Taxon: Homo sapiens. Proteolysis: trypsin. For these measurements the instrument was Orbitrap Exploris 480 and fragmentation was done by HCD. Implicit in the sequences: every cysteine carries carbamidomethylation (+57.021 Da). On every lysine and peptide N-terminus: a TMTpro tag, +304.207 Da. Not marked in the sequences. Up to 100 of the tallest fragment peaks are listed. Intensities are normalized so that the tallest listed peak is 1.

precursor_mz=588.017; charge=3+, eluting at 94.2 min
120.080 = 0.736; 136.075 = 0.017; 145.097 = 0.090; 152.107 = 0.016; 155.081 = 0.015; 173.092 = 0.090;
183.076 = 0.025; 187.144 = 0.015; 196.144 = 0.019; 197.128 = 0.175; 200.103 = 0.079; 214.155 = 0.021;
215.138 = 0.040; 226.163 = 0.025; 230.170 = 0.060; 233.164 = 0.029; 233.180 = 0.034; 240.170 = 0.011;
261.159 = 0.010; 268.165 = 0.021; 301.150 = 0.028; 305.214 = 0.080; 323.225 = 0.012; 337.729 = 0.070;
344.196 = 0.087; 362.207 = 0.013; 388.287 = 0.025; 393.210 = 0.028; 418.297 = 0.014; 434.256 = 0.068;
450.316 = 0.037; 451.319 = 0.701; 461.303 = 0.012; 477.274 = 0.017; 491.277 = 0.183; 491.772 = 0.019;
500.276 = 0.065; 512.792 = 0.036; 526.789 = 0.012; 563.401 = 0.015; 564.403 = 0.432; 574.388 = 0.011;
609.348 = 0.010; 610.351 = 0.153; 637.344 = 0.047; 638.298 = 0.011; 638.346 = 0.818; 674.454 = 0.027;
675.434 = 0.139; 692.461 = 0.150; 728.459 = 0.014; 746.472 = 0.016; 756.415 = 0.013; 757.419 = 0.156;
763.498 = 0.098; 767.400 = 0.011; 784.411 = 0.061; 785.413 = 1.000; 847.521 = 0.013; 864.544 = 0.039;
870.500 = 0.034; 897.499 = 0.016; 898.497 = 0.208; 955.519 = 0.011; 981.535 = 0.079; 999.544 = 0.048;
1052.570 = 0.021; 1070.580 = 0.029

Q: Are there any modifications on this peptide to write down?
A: No, there is none to report.

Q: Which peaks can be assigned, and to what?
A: 785.413 b(4), 638.346 b(3), 120.080 F immonium, 451.319 y(1), 564.403 y(2), 898.497 b(5), 491.277 b(2), 197.128 int(LT-H2O), 757.419 a(4), 610.351 a(3), 692.461 y(3), 675.434 y(3)-NH3, 763.498 y(4), 173.092 int(TA), 145.097 int(TA-CO), 344.196 int(FLT-H2O), 305.214 tag ion, 981.535 b(6)-H2O, 200.103 int(AQ), 434.256 b(1), 999.544 b(6), 215.138 int(LT), 864.544 y(5), 870.500 a(5), 1070.580 b(7), 233.164 int(FL-CO), 301.150 int(TAQ), 674.454 y(3)-H2O, 226.163 y(1)++, 1052.570 b(7)-H2O, 746.472 y(4)-NH3, 187.144 int(LT-CO), 155.081 int(TA-H2O), 847.521 y(5)-NH3, 362.207 int(FLT), 767.400 b(4)-H2O, 261.159 int(FL)

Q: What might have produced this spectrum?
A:
1) EGFFLTAQLK (confidence 99%)

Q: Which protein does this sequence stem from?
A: Thrombospondin-2 (THBS2, P35442), residues 82 to 91.

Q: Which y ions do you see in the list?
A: y1, y2, y3, y4 and y5.